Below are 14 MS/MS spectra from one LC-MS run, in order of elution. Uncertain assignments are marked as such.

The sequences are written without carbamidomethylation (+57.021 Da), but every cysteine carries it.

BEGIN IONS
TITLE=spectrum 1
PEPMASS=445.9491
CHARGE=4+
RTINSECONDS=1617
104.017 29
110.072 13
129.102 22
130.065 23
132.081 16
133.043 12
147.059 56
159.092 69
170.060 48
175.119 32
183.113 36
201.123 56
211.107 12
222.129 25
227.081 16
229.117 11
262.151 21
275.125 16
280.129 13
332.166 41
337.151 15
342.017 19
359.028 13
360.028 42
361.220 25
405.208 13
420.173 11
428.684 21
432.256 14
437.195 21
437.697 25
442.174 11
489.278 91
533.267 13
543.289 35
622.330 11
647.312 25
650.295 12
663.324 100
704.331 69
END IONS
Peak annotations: {"imm H": 110.072, "imm C(cam)": 133.043, "y1": 175.119, "b2": 275.125, "y5": 622.330}
Proposed peptides:
- HHPVCSGSCHATQFR | 60%
Likely interfering peptide: WGNQTER, charge 2, m/z 445.71; its peaks: y3 405.208, y4 533.267, y5 647.312, y6 704.331

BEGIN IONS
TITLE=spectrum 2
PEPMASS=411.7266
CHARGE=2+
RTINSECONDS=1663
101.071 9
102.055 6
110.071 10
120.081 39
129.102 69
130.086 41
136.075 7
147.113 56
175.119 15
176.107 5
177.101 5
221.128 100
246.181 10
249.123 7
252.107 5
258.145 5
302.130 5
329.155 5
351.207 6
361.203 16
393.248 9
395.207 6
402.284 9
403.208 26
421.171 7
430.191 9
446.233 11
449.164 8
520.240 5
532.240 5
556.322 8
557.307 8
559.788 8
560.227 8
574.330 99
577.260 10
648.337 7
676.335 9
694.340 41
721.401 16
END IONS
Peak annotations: {"imm F": 120.081, "y1-H2O": 129.102, "y1-NH3": 130.086, "y1": 147.113, "a2": 221.128, "y2": 246.181, "b2": 249.123, "internal GDR": 329.155, "y6²⁺": 361.203, "y3": 402.284, "b4": 421.171, "y5-H2O": 556.322, "y5-NH3": 557.307, "y5": 574.330, "b6": 676.335, "y6": 721.401}
Proposed peptides:
- TFGDRVK | 99%

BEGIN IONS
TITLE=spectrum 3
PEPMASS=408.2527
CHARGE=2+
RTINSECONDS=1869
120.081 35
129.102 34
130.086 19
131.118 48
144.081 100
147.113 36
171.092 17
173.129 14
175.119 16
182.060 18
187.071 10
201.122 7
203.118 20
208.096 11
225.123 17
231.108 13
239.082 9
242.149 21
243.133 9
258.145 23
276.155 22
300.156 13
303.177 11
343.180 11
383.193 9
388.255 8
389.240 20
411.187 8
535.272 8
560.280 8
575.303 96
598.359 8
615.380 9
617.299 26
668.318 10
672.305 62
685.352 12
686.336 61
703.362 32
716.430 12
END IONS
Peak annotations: {"y1-H2O": 129.102, "y1-NH3": 130.086, "y1": 147.113, "a2": 173.129, "b2": 201.122, "y2-NH3": 258.145, "y3": 388.255, "y5-NH3": 598.359, "y5": 615.380, "y6": 716.430}
Proposed peptides:
- VTQVLQK | 90%

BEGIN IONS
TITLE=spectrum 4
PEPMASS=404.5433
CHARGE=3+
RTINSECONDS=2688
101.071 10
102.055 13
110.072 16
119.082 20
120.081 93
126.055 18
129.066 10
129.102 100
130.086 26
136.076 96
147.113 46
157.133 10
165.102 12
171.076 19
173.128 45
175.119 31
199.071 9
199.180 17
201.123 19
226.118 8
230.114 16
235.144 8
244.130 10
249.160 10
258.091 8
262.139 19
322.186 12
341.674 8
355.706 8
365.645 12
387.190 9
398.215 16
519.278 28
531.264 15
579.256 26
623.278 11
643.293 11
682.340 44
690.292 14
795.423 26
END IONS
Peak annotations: {"a1": 102.055, "y1-H2O": 129.102, "y1-NH3": 130.086, "imm Y": 136.076, "y1": 147.113, "b2-H2O": 199.071, "y5²⁺": 341.674, "y6²⁺": 398.215, "y4": 519.278, "y5": 682.340, "y6": 795.423}
Proposed peptides:
- ESSLLYDKEK | 90%

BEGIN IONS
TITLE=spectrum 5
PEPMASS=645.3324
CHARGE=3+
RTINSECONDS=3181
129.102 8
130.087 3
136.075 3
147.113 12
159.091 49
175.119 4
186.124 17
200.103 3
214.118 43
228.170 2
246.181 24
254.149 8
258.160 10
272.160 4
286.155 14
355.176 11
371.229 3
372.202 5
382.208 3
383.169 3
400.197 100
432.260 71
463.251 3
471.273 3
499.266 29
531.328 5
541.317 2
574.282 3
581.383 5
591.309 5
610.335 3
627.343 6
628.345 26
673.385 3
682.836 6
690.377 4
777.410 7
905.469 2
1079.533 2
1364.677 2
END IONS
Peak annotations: {"y1-H2O": 129.102, "y1-NH3": 130.087, "y1": 147.113, "b3-H2O": 254.149, "b3": 272.160, "b4": 371.229, "y5": 463.251, "y6-NH3": 574.282, "y6": 591.309, "y14²⁺": 682.836, "y7": 690.377, "y8": 777.410, "y9": 905.469, "y11": 1079.533, "y14": 1364.677}
Proposed peptides:
- ASLVAQPSTSSQSVQTSGAK | 90%

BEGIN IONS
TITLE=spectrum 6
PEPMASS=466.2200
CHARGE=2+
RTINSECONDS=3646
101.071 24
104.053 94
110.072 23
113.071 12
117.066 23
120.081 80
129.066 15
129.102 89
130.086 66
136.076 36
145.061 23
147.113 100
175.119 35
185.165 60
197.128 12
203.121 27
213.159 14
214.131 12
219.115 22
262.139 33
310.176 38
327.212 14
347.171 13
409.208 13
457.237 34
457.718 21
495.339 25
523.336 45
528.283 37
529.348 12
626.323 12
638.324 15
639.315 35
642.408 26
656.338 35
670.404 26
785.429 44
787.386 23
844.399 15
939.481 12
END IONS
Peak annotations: {"imm Q": 101.071, "imm M": 104.053, "a2": 117.066, "imm F": 120.081, "y1-H2O": 129.102, "y1-NH3": 130.086, "imm Y": 136.076, "b2": 145.061, "y1": 147.113, "y2": 310.176, "internal QAF": 347.171, "y3": 457.237, "y4": 528.283, "y5-NH3": 639.315, "y5": 656.338, "y6": 787.386, "y7": 844.399}
Proposed peptides:
- SGMQAFYK | 99%

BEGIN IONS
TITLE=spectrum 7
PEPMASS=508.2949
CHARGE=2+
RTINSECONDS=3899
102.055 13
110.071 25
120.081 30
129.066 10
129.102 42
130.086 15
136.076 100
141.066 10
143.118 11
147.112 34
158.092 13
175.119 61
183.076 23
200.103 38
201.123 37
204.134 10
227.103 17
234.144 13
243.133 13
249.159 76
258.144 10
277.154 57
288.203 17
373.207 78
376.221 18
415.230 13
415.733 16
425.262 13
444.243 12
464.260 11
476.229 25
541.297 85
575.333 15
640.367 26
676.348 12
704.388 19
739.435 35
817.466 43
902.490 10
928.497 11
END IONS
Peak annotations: {"imm E": 102.055, "y1-H2O": 129.102, "y1-NH3": 130.086, "imm Y": 136.076, "y1": 147.112, "internal PE": 227.103, "a2": 249.159, "y2-H2O": 258.144, "b2": 277.154, "y3": 373.207, "b3": 376.221, "y4": 444.243, "y5": 541.297, "y6": 640.367, "y7": 739.435, "y8": 902.490}
Proposed peptides:
- LYVVPAPEK | 99%

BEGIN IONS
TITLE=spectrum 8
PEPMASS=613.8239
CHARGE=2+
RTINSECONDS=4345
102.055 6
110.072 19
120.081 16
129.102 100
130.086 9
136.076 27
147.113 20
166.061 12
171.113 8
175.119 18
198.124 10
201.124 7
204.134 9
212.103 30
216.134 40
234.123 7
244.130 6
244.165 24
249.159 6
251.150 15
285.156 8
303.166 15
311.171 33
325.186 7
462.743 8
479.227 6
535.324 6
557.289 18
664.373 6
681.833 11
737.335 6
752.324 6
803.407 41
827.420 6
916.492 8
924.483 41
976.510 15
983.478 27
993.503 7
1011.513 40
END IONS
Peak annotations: {"imm E": 102.055, "imm F": 120.081, "y1-H2O": 129.102, "y1-NH3": 130.086, "imm Y": 136.076, "y1": 147.113, "b2-H2O": 198.124, "b2": 216.134, "b3-H2O": 285.156, "b3": 303.166, "y7²⁺": 462.743, "y4": 535.324, "y5": 664.373, "y7": 924.483, "y8-H2O": 993.503, "y8": 1011.513}
Proposed peptides:
- SKSPYEQFLK | 99%

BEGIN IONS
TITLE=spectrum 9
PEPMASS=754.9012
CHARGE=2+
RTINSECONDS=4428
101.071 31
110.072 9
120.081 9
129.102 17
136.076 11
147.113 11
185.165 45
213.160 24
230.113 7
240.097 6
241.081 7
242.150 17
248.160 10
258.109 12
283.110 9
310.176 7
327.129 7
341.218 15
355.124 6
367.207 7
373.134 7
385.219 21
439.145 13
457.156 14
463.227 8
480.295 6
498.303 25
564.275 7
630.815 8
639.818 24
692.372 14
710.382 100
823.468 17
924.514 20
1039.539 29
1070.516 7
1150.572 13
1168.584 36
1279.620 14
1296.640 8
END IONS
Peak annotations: {"imm Q": 101.071, "imm H": 110.072, "y1-H2O": 129.102, "y1": 147.113, "a2": 185.165, "b2": 213.160, "internal QE-CO": 230.113, "internal QE-H2O": 240.097, "internal LQ": 242.150, "y2": 248.160, "internal QE": 258.109, "b3": 341.218, "internal QED-H2O": 355.124, "y3-H2O": 367.207, "internal QED": 373.134, "y3": 385.219, "internal PDLH": 463.227, "y4-H2O": 480.295, "y4": 498.303, "internal PDLHT": 564.275, "y11-H2O²⁺": 639.818, "y6-H2O": 692.372, "y6": 710.382, "y7": 823.468, "y8": 924.514, "y9": 1039.539, "y10-H2O": 1150.572, "y10": 1168.584, "y11-NH3": 1279.620, "y11": 1296.640}
Proposed peptides:
- VLQEDTLPDLHTK | 99%

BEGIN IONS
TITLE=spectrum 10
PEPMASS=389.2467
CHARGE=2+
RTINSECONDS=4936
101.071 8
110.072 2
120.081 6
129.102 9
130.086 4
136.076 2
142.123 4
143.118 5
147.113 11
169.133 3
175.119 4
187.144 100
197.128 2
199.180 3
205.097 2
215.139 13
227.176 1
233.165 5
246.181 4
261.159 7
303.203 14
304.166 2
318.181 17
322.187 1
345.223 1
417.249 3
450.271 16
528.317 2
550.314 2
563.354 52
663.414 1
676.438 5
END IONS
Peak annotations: {"imm F": 120.081, "y1-H2O": 129.102, "y1-NH3": 130.086, "y1": 147.113, "a2": 187.144, "b2-H2O": 197.128, "internal IL-CO": 199.180, "internal FG": 205.097, "b2": 215.139, "internal IL": 227.176, "internal LF-CO": 233.165, "y2": 246.181, "internal LF": 261.159, "y3": 303.203, "internal FGV": 304.166, "internal LFG": 318.181, "internal LFGV": 417.249, "y4": 450.271, "y5": 563.354, "y6": 676.438}
Proposed peptides:
- TILFGVK | 99%

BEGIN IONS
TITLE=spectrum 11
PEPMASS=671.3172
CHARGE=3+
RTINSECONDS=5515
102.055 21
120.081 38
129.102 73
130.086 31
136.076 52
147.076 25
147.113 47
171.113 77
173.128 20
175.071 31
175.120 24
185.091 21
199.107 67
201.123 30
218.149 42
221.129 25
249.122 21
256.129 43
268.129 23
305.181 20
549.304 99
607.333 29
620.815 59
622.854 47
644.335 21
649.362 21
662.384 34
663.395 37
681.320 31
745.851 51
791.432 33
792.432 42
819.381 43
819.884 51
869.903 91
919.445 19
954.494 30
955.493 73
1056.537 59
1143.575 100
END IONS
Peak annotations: {"imm E": 102.055, "imm F": 120.081, "y1-H2O": 129.102, "y1-NH3": 130.086, "a2": 147.076, "y1": 147.113, "b2": 175.071, "y2-NH3": 201.123, "y2": 218.149, "b3-H2O": 256.129, "y12²⁺": 681.320, "y13²⁺": 745.851, "y14²⁺": 819.381, "y14²⁺+i": 819.884, "y15²⁺": 869.903, "y16²⁺": 919.445, "y9-H2O": 955.493}
Proposed peptides:
- SSVTFECDLGREVANEAK | 90%
Likely interfering peptide: TPSTYELPFGTK, charge 2, m/z 670.84; its peaks: b2 199.107, y3 305.181, y5 549.304, y6 662.384, y7 791.432, y8 954.494

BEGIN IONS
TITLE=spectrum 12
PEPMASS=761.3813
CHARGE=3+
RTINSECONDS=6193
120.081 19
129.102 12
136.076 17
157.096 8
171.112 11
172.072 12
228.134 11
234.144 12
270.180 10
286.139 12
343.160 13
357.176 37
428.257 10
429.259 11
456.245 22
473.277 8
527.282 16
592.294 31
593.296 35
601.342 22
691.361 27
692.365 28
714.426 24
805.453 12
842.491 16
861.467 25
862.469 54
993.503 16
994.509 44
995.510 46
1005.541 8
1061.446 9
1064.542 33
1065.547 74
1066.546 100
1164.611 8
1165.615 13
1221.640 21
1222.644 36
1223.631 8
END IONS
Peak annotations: {"imm F": 120.081, "imm Y": 136.076, "b2": 172.072, "y4": 473.277, "y5": 601.342, "y6": 714.426, "y7": 842.491, "y8": 1005.541}
Proposed peptides:
- GNLASVHSYSFNYQIQNLAR | 90%
Likely interfering peptide: ADIGVAMGIVGSDVSK, charge 2, m/z 759.90; its peaks: y2 234.144, b4 357.176, b5 456.245, b6 527.282, y6 592.294, y7 691.361, y9 861.467

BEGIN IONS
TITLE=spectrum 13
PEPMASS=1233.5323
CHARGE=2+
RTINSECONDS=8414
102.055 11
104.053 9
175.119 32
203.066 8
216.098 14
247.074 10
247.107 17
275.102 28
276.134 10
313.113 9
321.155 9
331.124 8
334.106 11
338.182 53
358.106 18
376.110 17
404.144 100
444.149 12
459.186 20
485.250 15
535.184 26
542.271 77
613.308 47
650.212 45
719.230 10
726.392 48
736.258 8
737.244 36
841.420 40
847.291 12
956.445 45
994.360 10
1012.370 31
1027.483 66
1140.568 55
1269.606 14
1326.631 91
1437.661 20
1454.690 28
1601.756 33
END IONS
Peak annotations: {"imm E": 102.055, "imm M": 104.053, "y1": 175.119, "internal DS": 203.066, "internal SQ": 216.098, "internal MD": 247.074, "a2": 247.107, "b2": 275.102, "internal QF": 276.134, "internal DSQ-H2O": 313.113, "y2-NH3": 321.155, "internal DSQ": 331.124, "internal MDS": 334.106, "y2": 338.182, "b3": 404.144, "y3": 485.250, "b4": 535.184, "y4": 542.271, "y5": 613.308, "b5": 650.212, "b6-H2O": 719.230, "y6": 726.392, "b6": 737.244, "y7": 841.420, "b7-H2O": 847.291, "y8": 956.445, "b8-H2O": 994.360, "b8": 1012.370, "y9": 1027.483, "y10": 1140.568, "y11": 1269.606, "y12": 1326.631, "y13-NH3": 1437.661, "y13": 1454.690, "y14": 1601.756}
Proposed peptides:
- [Gln->pyro-Glu]-QYEMDSQFQGELADDLAGFYR | 99%

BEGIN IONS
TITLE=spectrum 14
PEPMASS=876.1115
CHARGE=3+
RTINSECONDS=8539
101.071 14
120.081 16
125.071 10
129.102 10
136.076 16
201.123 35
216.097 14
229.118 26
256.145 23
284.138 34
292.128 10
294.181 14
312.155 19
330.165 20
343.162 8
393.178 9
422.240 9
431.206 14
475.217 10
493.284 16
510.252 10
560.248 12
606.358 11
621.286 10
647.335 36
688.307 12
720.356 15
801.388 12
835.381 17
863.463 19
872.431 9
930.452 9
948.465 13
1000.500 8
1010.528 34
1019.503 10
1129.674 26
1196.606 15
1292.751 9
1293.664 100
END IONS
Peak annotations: {"imm Q": 101.071, "imm F": 120.081, "y1-H2O": 129.102, "imm Y": 136.076, "a2": 201.123, "internal SQ": 216.097, "b2": 229.118, "internal PW-CO": 256.145, "internal PW": 284.138, "internal YQ": 292.128, "y2": 294.181, "b3-H2O": 312.155, "b3": 330.165, "internal QVD": 343.162, "internal TYQ": 393.178, "y3": 422.240, "internal PWF": 431.206, "b4-H2O": 475.217, "internal PWFE": 560.248, "y5": 606.358, "b5": 621.286, "y10²⁺": 647.335, "internal PWFEQ": 688.307, "b6": 720.356, "internal PWFEQL": 801.388, "b7": 835.381, "y7": 863.463, "b8-H2O": 930.452, "b8": 948.465, "y8": 1010.528, "b9": 1019.503, "y9": 1196.606, "y10": 1293.664}
Proposed peptides:
- DLTYQVDIASQVPWFEQLAQFK | 99%

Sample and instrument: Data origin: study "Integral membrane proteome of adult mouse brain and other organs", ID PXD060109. The sample under study is from Mus musculus. Experimental condition: genotype: wild type; material: intestine; extract: integral membrane fraction (carbonate-extracted); time: adult. Proteolysis: trypsin.